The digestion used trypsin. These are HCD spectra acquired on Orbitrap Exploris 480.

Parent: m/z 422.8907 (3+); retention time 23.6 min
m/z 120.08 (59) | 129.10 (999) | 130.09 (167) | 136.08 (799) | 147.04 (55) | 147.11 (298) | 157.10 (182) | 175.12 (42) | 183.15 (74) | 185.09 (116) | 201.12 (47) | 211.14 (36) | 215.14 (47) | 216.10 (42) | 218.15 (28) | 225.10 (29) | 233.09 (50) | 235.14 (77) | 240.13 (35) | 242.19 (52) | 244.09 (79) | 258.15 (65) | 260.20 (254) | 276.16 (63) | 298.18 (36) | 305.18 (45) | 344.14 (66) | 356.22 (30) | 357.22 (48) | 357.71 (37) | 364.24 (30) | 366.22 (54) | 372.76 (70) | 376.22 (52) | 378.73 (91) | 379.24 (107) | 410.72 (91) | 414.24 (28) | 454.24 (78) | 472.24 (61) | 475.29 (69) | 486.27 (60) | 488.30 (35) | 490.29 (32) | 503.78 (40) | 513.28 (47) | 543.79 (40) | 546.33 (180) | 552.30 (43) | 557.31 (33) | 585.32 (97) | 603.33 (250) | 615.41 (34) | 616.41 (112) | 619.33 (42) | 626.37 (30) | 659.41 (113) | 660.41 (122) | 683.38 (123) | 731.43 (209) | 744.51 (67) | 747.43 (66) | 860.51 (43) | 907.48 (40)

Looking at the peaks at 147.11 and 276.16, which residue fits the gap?
The observed gap, 129.05, agrees with the residue mass of glutamate (E), 129.04.

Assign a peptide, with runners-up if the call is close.
YNEIKETIEK
Certainty: almost certain
Close rivals: nothing close

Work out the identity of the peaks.
y_1-H2O (129.10), y_1-NH3 (130.09), Imm-Y (136.08), y_1 (147.11), y_2-H2O (258.15), y_2 (276.16), y_8-H2O++ (486.27), y_4 (490.29), y_9-NH3++ (543.79), y_9++ (552.30), y_5 (619.33), y_6 (747.43), y_7 (860.51)
Probably co-isolated: SPLAVASAK/2 at m/z 422.25, with b_2 (185.09), y_2 (218.15), b_3 (298.18), y_3 (305.18), y_4 (376.22), y_5 (475.29), y_6 (546.33), y_7 (659.41)